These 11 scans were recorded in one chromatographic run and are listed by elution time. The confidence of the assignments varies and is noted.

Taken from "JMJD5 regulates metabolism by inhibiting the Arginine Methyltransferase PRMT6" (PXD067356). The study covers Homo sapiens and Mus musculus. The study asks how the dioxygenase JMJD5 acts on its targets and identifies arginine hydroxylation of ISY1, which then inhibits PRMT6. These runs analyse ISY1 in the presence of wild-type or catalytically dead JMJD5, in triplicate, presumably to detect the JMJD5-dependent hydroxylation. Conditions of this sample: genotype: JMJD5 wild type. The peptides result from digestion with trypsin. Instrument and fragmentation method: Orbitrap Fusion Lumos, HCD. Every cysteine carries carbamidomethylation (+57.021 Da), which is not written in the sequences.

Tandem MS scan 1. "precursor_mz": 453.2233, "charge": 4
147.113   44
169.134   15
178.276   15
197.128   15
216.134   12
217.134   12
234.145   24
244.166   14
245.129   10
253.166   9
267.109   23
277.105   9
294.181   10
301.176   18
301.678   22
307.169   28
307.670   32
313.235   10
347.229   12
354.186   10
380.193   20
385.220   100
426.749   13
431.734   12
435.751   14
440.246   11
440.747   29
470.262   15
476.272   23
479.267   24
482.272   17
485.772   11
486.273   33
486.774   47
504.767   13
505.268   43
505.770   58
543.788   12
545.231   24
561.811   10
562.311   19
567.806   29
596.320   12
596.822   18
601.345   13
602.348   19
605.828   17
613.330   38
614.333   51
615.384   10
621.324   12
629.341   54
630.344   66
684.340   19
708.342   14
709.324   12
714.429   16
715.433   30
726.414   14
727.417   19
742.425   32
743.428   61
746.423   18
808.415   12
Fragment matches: 147.113 -> y1 +K; 294.181 -> y2 +F; 197.128 -> y3^2+ +V; 567.806 -> y9^2+; 545.231 -> b4; 505.268 -> y4-NH3
Assignment: [+43.0058]-DRETMGHRYVEVFK
Confidence in the match: 30%
Other candidates: none of these (70%)

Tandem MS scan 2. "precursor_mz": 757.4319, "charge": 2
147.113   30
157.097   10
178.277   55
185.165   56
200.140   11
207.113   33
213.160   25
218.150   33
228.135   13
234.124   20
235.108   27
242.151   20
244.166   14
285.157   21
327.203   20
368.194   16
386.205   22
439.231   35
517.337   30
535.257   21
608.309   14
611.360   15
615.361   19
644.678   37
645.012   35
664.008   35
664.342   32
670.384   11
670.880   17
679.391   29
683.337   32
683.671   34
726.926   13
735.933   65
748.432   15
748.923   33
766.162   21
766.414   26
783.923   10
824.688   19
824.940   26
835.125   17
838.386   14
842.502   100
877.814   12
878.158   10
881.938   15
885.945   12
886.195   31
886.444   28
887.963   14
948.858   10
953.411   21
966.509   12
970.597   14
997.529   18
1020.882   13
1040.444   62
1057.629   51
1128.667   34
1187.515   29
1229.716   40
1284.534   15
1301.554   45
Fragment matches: 147.113 -> y1 +K; 218.150 -> y2 +A; 517.337 -> y5 +LSV; 842.502 -> y8 +PID; 970.597 -> y9 +K; 1057.629 -> y10 +S; 1128.667 -> y11 +A; 1229.716 -> y12 +T; 615.361 -> y12^2+; 679.391 -> y13^2+ +Q; 157.097 -> b1 +[+43.0058]-L; 285.157 -> b2 +Q; 386.205 -> b3 +T; 997.529 -> b9; 200.140 -> y2-H2O; 670.384 -> y13-H2O^2+; 670.880 -> y13-NH3^2+; 368.194 -> b3-H2O; 439.231 -> b4-H2O; 748.432 -> parent-H2O^2+; 748.923 -> parent-NH3^2+
Assignment: [+43.0058]-LQTASKPIDLSVAK
Confidence in the match: 90%
Elemental formula: C66H116N18O22
Error: -1.3 ppm
Taxon: Homo sapiens

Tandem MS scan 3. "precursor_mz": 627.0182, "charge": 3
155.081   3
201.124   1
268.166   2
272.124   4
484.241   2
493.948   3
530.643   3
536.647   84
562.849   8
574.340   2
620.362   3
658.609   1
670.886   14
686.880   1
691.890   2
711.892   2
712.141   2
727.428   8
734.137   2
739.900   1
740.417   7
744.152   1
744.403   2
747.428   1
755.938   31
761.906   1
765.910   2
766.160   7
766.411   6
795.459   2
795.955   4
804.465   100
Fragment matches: 562.849 -> y10^2+; 620.362 -> y11^2+ +D; 670.886 -> y12^2+ +T; 727.428 -> y13^2+ +L; 755.938 -> y14^2+ +G; 804.465 -> y15^2+ +P; 536.647 -> y15^3+; 574.340 -> y16^3+ +I; 272.124 -> b2 +[+43.0058]-DI; 747.428 -> y14-NH3^2+; 795.459 -> y15-H2O^2+; 795.955 -> y15-NH3^2+; 155.081 -> internal PG; 201.124 -> internal TV; 268.166 -> internal IPG; 484.241 -> internal PGLTD
Assignment: [+43.0058]-DIPGLTDTTVPRRLGPK
Confidence in the match: 35%
Other candidates: none of these (65%)

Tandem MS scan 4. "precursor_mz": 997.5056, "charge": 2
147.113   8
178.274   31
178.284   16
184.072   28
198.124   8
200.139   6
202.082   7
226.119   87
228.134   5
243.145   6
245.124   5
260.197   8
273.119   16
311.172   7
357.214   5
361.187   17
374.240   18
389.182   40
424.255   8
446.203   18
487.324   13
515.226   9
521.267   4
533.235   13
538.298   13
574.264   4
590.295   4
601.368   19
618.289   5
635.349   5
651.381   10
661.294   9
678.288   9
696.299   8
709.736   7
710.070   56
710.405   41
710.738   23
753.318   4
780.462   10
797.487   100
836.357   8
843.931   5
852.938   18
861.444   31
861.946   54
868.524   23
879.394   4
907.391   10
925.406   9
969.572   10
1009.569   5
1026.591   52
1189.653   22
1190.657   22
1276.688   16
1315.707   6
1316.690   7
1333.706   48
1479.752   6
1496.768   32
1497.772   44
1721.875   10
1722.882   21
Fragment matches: 147.113 -> y1 +K; 260.197 -> y2 +I; 374.240 -> y3 +N; 487.324 -> y4 +L; 601.368 -> y5 +N; 797.487 -> y7 +PV; 868.524 -> y8 +A; 969.572 -> y9 +T; 1026.591 -> y10 +G; 1189.653 -> y11 +Y; 1276.688 -> y12 +S; 1333.706 -> y13 +G; 1496.768 -> y14 +Y; 1721.875 -> y16 +PQ; 861.444 -> y16^2+; 202.082 -> b2 +[+43.0058]-TG; 273.119 -> b3 +A; 661.294 -> b6 +PQY; 357.214 -> y3-NH3; 780.462 -> y7-NH3; 1009.569 -> y10-NH3; 1315.707 -> y13-H2O; 1316.690 -> y13-NH3; 1479.752 -> y14-NH3; 852.938 -> y16-NH3^2+; 184.072 -> b2-H2O; 245.124 -> a3; 198.124 -> internal PQ-CO; 200.139 -> internal NL-CO; 226.119 -> internal PQ; 228.134 -> internal NL; 311.172 -> internal PVN; 389.182 -> internal PQY; 424.255 -> internal PVNL; 446.203 -> internal PQYG; 533.235 -> internal PQYGS; 538.298 -> internal PVNLN; 651.381 -> internal PVNLNI; 696.299 -> internal PQYGSY; 861.946 -> y16^2+ isotope; 1190.657 -> y11 isotope; 1497.772 -> y14 isotope
Assignment: [+43.0058]-TGAPQYGSYGTAPVNLNIK
Confidence in the match: 80%
Other candidates: none of these (20%)

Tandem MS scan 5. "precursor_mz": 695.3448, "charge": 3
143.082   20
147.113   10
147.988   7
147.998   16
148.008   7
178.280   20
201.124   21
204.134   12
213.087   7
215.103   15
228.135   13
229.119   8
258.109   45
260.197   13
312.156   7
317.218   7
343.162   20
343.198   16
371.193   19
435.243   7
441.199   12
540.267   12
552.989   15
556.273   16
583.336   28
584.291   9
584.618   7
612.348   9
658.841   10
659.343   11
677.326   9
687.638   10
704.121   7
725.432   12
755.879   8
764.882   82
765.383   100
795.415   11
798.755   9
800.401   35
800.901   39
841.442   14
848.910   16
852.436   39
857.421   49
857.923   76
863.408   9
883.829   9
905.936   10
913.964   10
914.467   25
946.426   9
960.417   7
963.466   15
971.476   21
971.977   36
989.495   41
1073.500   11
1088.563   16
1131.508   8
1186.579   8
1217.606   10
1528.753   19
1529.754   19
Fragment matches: 147.113 -> y1 +K; 260.197 -> y2 +L; 583.336 -> y4 +WH; 795.415 -> y6 +PD; 852.436 -> y7 +G; 989.495 -> y8 +H; 1088.563 -> y9 +V; 1217.606 -> y10 +E; 658.841 -> y11^2+ +V; 1528.753 -> y13 +PD; 764.882 -> y13^2+; 800.401 -> y14^2+ +A; 857.421 -> y15^2+ +N; 913.964 -> y16^2+ +I; 971.476 -> y17^2+ +D; 143.082 -> b1 +[+43.0058]-V; 258.109 -> b2 +D; 371.193 -> b3 +I; 556.273 -> b5 +NA; 755.879 -> y13-H2O^2+; 848.910 -> y15-NH3^2+; 343.198 -> a3; 201.124 -> internal DI-CO; 213.087 -> internal PD; 215.103 -> internal DV; 228.135 -> internal IN; 229.119 -> internal DI; 312.156 -> internal PDV; 343.162 -> internal DIN; 441.199 -> internal PDVE; 540.267 -> internal PDVEV; 677.326 -> internal PDVEVH; 659.343 -> y11^2+ isotope; 765.383 -> y13^2+ isotope; 800.901 -> y14^2+ isotope; 857.923 -> y15^2+ isotope; 971.977 -> y17^2+ isotope; 1529.754 -> y13 isotope
Assignment: [+43.0058]-VDINAPDVEVHGPDWHLK
Confidence in the match: 85%
Other candidates: none of these (15%)
Elemental formula: C93H138N26O29
Error: +0.1 ppm
Taxon: Homo sapiens

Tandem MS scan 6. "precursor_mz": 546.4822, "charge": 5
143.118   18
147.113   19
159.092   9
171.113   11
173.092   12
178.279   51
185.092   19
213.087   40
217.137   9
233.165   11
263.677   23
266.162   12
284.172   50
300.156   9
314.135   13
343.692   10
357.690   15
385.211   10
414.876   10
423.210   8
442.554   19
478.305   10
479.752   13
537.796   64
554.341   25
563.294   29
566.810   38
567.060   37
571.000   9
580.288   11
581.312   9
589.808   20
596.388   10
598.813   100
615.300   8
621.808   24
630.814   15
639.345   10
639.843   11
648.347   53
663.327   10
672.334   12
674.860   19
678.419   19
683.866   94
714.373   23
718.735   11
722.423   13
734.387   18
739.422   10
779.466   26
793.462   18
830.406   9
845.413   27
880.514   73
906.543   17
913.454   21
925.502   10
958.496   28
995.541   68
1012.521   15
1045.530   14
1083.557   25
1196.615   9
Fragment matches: 147.113 -> y1 +K; 284.172 -> y2 +H; 739.422 -> y6; 925.502 -> y7 +W; 563.294 -> y9^2+ +EA; 1196.615 -> y10 +A; 598.813 -> y10^2+; 648.347 -> y11^2+ +V; 683.866 -> y12^2+ +A; 734.387 -> y13^2+ +T; 554.341 -> b5; 714.373 -> b6 +C; 357.690 -> b6^2+; 845.413 -> b7 +M; 423.210 -> b7^2+; 958.496 -> b8 +L; 479.752 -> b8^2+; 1045.530 -> b9 +S; 580.288 -> b10^2+ +N; 630.814 -> b11^2+ +T; 266.162 -> y2-H2O; 589.808 -> y10-H2O^2+; 639.345 -> y11-H2O^2+; 674.860 -> y12-H2O^2+; 621.808 -> b11-H2O^2+; 672.334 -> b12-H2O^2+; 143.118 -> internal AV-CO; 171.113 -> internal AV; 173.092 -> internal TA; 300.156 -> internal VAE; 159.092 -> imm. W; 639.843 -> y11-H2O^2+ isotope
Assignment: VQRAVCMLSNTTAVAEAWARLDHK selected as M+1
Confidence in the match: 99%
Elemental formula: C116H191N37O35S2
Taxon: Homo sapiens

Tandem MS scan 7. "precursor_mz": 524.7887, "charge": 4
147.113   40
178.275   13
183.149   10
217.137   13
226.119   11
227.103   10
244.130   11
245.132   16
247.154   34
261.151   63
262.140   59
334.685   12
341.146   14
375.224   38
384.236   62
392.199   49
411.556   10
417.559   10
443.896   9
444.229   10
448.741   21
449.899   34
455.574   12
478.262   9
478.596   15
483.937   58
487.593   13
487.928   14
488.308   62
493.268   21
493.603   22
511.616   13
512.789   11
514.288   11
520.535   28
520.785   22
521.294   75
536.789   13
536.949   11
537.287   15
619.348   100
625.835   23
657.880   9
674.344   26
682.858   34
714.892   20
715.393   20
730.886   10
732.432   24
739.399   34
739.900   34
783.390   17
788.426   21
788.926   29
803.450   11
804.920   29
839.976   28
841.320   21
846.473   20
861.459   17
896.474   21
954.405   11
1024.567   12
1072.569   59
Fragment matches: 147.113 -> y1 +K; 262.140 -> y2 +D; 375.224 -> y3 +L; 488.308 -> y4 +L; 619.348 -> y5 +M; 732.432 -> y6 +I; 846.473 -> y7 +N; 1072.569 -> y9 +PE; 536.789 -> y9^2+; 714.892 -> y12^2+ +DLK; 788.426 -> y13^2+ +F; 384.236 -> b3 +[+43.0058]-RIA; 521.294 -> b4 +H; 261.151 -> b4^2+; 334.685 -> b5^2+ +F; 783.390 -> b6 +D; 392.199 -> b6^2+; 896.474 -> b7 +L; 448.741 -> b7^2+; 1024.567 -> b8 +K; 512.789 -> b8^2+; 625.835 -> b10^2+ +PE; 417.559 -> b10^3+; 682.858 -> b11^2+ +N; 455.574 -> b11^3+; 739.399 -> b12^2+ +I; 493.268 -> b12^3+; 804.920 -> b13^2+ +M; 536.949 -> b13^3+; 861.459 -> b14^2+ +L; 244.130 -> y2-H2O; 674.344 -> b11-NH3^2+; 730.886 -> b12-NH3^2+; 520.535 -> parent-NH3^4+; 217.137 -> internal IM-CO; 227.103 -> internal PE; 245.132 -> internal IM; 341.146 -> internal PEN; 493.603 -> b12^3+ isotope; 520.785 -> parent-NH3^4+ isotope; 537.287 -> b13^3+ isotope; 715.393 -> y12^2+ isotope; 739.900 -> b12^2+ isotope; 788.926 -> y13^2+ isotope
Assignment: [+43.0058]-RIAHFDLKPENIMLLDK
Confidence in the match: 75%
Other candidates: none of these (25%)

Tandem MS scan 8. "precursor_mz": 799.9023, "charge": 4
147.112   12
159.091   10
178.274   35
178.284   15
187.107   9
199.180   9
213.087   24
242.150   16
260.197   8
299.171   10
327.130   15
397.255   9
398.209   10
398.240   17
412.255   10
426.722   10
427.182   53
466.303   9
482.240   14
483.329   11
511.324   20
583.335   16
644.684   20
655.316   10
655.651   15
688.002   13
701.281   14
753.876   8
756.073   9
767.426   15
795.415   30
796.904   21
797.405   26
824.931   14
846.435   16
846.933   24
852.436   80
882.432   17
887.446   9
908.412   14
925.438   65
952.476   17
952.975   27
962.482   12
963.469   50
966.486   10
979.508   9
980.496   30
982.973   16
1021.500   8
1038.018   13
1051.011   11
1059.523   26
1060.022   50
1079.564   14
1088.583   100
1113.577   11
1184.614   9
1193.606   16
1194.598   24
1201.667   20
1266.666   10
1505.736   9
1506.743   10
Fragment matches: 147.112 -> y1 +K; 260.197 -> y2 +L; 397.255 -> y3 +H; 583.335 -> y4 +W; 795.415 -> y6 +PD; 398.209 -> y6^2+; 852.436 -> y7 +G; 426.722 -> y7^2+; 980.496 -> y8 +Q; 1079.564 -> y9 +V; 1194.598 -> y10 +D; 1505.736 -> y13 +PDV; 327.130 -> b3 +[+43.0058]-GPE; 925.438 -> b8; 796.904 -> b14^2+; 846.435 -> b15^2+ +V; 952.476 -> b17^2+ +PD; 1059.523 -> b19^2+ +VD; 962.482 -> y8-H2O; 963.469 -> y8-NH3; 482.240 -> y8-NH3^2+; 908.412 -> b8-NH3; 1051.011 -> b19-NH3^2+; 213.087 -> internal DP; 427.182 -> internal DVPD; 159.091 -> imm. W; 797.405 -> b14^2+ isotope; 846.933 -> b15^2+ isotope; 952.975 -> b17^2+ isotope; 1060.022 -> b19^2+ isotope; 1506.743 -> y13 isotope
Assignment: [+43.0058]-GPEVDIRDPKVDIDVPDVDVQGPDWHLK
Confidence in the match: 40%
Other candidates: none of these (60%)

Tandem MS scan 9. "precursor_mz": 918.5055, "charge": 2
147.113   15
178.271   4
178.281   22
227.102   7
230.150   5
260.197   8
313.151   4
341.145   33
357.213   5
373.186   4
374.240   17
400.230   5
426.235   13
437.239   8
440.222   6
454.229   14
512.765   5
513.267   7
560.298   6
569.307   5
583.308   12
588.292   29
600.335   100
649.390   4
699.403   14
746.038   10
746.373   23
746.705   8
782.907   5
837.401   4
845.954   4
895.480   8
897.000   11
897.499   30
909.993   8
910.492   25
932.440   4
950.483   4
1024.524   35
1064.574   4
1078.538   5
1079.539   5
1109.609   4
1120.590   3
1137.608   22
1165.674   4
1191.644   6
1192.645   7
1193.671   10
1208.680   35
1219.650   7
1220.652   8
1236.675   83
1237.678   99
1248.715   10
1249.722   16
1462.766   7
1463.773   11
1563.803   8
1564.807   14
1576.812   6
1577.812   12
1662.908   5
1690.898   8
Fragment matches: 147.113 -> y1 +K; 260.197 -> y2 +I; 374.240 -> y3 +N; 600.335 -> y5 +PE; 699.403 -> y6 +V; 1248.715 -> y11; 400.230 -> b3 +[+43.0058]-LSR; 588.292 -> b5 +GM; 895.480 -> b8 +PPL; 1024.524 -> b9 +E; 512.765 -> b9^2+; 1137.608 -> b10 +I; 569.307 -> b10^2+; 1236.675 -> b11 +V; 1462.766 -> b13 +PE; 1576.812 -> b14 +N; 357.213 -> y3-NH3; 583.308 -> y5-NH3; 440.222 -> b4-NH3; 1120.590 -> b10-NH3; 560.298 -> b10-H2O^2+; 1219.650 -> b11-NH3; 1109.609 -> a10; 1208.680 -> a11; 909.993 -> parent-NH3^2+; 227.102 -> internal PE; 341.145 -> internal PEN; 437.239 -> internal PPLE; 454.229 -> internal PENI; 649.390 -> internal PPLEIV; 1220.652 -> b11-NH3 isotope; 1237.678 -> b11 isotope; 1463.773 -> b13 isotope
Assignment: [+43.0058]-LSRGMPPLEIVPENIK
Confidence in the match: 55%
Other candidates: none of these (45%)

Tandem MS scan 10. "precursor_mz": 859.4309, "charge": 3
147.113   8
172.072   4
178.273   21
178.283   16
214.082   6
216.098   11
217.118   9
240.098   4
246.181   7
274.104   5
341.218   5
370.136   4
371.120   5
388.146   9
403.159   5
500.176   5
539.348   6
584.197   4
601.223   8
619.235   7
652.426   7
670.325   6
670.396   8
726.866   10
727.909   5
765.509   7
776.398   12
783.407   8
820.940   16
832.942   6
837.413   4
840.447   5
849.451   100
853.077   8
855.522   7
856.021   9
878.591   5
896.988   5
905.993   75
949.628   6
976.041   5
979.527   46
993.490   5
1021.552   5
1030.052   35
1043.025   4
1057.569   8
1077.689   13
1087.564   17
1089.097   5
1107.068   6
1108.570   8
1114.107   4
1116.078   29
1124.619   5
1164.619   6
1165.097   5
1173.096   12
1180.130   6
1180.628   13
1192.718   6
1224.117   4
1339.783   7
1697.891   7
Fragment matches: 147.113 -> y1 +K; 246.181 -> y2 +V; 652.426 -> y5 +RHI; 765.509 -> y6 +L; 878.591 -> y7 +L; 949.628 -> y8 +A; 1077.689 -> y9 +Q; 539.348 -> y9^2+; 1192.718 -> y10 +D; 1339.783 -> y11 +F; 670.396 -> y11^2+; 727.909 -> y12^2+ +D; 820.940 -> y14^2+ +GE; 1697.891 -> y15 +G; 849.451 -> y15^2+; 905.993 -> y16^2+ +L; 979.527 -> y17^2+ +F; 1030.052 -> y18^2+ +T; 1087.564 -> y19^2+ +D; 1116.078 -> y20^2+ +G; 1173.096 -> y21^2+ +N; 403.159 -> b4; 619.235 -> b6 +DT; 840.447 -> y15-H2O^2+; 896.988 -> y16-H2O^2+; 1107.068 -> y20-H2O^2+; 214.082 -> b2-H2O; 500.176 -> b5-H2O; 601.223 -> b6-H2O; 172.072 -> internal NG; 216.098 -> internal TN; 274.104 -> internal GDT; 388.146 -> internal TNGD
Assignment: [+43.0058]-STNGDTFLGGEDFDQALLRHIVK
Confidence in the match: 85%
Other candidates: none of these (15%)
Elemental formula: C112H174N32O38
Error: +1.6 ppm

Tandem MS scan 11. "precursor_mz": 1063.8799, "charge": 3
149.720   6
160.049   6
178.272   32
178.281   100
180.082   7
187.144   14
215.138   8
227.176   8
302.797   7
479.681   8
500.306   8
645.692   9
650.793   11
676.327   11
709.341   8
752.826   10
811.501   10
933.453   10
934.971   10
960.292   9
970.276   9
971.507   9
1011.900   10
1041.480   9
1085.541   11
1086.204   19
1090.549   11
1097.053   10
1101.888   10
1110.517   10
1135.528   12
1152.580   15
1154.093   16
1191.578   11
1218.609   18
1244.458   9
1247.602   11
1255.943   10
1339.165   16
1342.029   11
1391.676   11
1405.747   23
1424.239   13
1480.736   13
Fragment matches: 676.327 -> y6; 1247.602 -> y11; 1097.053 -> y20^2+; 1339.165 -> y24^2+; 1424.239 -> y26^2+ +GL; 215.138 -> b2 +TL; 187.144 -> a2
Assignment: TLQGLEIELQ[+0.9840]SQLSMKAALEDTLAETEAR
Confidence in the match: 25%
Other candidates: TLQGLEIELQSQ[+0.9840]LSMKAALEDTLAETEAR (25%); none of these (50%)
The site of the modification is ambiguous.